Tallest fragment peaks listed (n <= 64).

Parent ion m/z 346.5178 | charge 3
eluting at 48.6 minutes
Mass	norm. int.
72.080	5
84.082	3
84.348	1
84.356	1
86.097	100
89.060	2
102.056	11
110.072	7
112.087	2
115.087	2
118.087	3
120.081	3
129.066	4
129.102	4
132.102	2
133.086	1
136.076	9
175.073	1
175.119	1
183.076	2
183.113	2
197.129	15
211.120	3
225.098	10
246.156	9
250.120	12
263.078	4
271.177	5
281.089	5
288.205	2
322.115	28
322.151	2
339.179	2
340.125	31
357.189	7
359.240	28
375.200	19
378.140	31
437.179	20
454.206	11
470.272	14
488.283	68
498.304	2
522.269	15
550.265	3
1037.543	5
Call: SHDPIEARL
Conf.: 99%
Calculated monoisotopic mass: 1036.5302 Da
Precursor error: +1.4 ppm
Explained intensity: 70%
Bond coverage: 7 of 8
Protein match: Ankyrin-2 (ANK2, Q01484)
Location: 1336-1344
Species: Homo sapiens
Order not shown by the fragments: S1-H2
Labelled peaks: 86.10: Imm-L/I | 102.06: Imm-E | 110.07: Imm-H | 112.09: Imm-R-NH3 | 132.10: y(1)+ | 225.10: b(2)+ | 271.18: y(2)-NH3+ | 288.21: y(2)+ | 322.12: b(3)-H2O+ | 339.18: int(EAR-H2O) | 340.13: b(3)+ | 357.19: int(EAR) | 359.24: y(3)+ | 437.18: b(4)+ | 470.27: y(4)-H2O+ | 488.28: y(4)+ | 522.27: a(5)+ | 550.27: b(5)+ | 1037.54: prec+

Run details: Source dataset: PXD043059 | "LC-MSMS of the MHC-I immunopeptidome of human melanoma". The sample analysed here came from Homo sapiens. The sample: extract: MHC class I immunoprecipitated peptides. The peptides were analyzed without enzymatic digestion. MS/MS acquired on orbitrap.